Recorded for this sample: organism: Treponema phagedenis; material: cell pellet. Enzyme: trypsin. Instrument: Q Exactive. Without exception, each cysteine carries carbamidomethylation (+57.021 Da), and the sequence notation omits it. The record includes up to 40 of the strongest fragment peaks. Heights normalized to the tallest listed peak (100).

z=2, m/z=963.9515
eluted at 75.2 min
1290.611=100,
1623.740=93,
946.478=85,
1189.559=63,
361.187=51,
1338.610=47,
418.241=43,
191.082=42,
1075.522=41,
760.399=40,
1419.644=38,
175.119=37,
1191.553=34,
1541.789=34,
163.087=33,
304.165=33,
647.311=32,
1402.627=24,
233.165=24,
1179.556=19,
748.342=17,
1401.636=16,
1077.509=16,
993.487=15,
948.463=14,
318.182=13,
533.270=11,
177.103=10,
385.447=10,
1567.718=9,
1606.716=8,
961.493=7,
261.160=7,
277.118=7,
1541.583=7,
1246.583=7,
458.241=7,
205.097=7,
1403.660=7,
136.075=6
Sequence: [+43.0058]-FIGFETNEWLNDKDR, good, 90%
Chemical formula: C86H123N23O28
Calculated monoisotopic mass: 1925.8908 Da
Precursor error: -1.2 ppm
Bond coverage: 13 of 14
From protein: CoA-transferase subunit beta (gctB, A0A0B7GUQ3)
Location: 87-101
Measured neutral mass: 1925.888 Da
Order not shown by the fragments: K13-D14
Peaks accounted for:
1290.611=100 y10,
1623.740=93 y13,
946.478=85 y7,
1189.559=63 y9,
361.187=51 b3,
1338.610=47 unassigned,
418.241=43 y3,
191.082=42 b1,
1075.522=41 y8,
760.399=40 y6,
1419.644=38 y11,
175.119=37 y1,
1191.553=34 unassigned,
1541.789=34 unassigned,
163.087=33 a1,
304.165=33 b2,
647.311=32 y5,
1402.627=24 y11-NH3,
233.165=24 unassigned,
1179.556=19 unassigned,
748.342=17 unassigned,
1401.636=16 y11-H2O,
1077.509=16 unassigned,
993.487=15 unassigned,
948.463=14 unassigned,
318.182=13 int. IGF,
533.270=11 y4,
177.103=10 int. GF-CO,
385.447=10 unassigned,
1567.718=9 unassigned,
1606.716=8 y13-NH3,
961.493=7 unassigned,
261.160=7 unassigned,
277.118=7 int. FE,
1541.583=7 unassigned,
1246.583=7 unassigned,
458.241=7 unassigned,
205.097=7 int. GF,
1403.660=7 unassigned,
136.075=6 unassigned